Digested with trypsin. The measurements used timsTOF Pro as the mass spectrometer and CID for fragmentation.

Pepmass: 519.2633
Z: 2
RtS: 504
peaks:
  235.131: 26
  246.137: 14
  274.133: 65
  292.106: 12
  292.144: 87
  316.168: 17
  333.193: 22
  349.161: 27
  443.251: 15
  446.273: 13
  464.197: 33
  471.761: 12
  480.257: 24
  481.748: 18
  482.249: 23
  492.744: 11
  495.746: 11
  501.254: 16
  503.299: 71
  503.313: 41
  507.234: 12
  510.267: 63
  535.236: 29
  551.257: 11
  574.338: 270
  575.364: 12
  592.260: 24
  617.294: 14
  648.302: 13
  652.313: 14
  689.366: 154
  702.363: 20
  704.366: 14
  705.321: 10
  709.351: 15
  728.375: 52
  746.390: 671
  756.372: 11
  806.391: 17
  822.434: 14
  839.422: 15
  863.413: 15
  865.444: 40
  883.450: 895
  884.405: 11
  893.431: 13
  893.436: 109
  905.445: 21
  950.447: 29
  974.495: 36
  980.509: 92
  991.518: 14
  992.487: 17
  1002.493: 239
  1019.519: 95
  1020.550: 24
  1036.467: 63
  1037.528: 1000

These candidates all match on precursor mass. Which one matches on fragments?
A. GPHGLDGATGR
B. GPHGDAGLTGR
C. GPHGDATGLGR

The answer is GPHGDAGLTGR, option B. Matches (b and y ions) = 10 for A, 14 for B and 12 for C.

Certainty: confident
Fragment matches: 274.133 -> b3-H2O+, 292.144 -> b3+, 316.168 -> y3-NH3+, 333.193 -> y3+, 349.161 -> b4+, 446.273 -> y4+, 464.197 -> b5+, 481.748 -> y10-H2O++, 482.249 -> y10-NH3++, 503.299 -> y5+, 507.234 -> a6+, 510.267 -> prec-H2O++, 535.236 -> b6+, 574.338 -> y6+, 592.260 -> b7+, 689.366 -> y7+, 728.375 -> y8-H2O+, 746.390 -> y8+, 806.391 -> b9+, 863.413 -> b10+, 865.444 -> y9-H2O+, 883.450 -> y9+, 980.509 -> y10+, 1037.528 -> prec+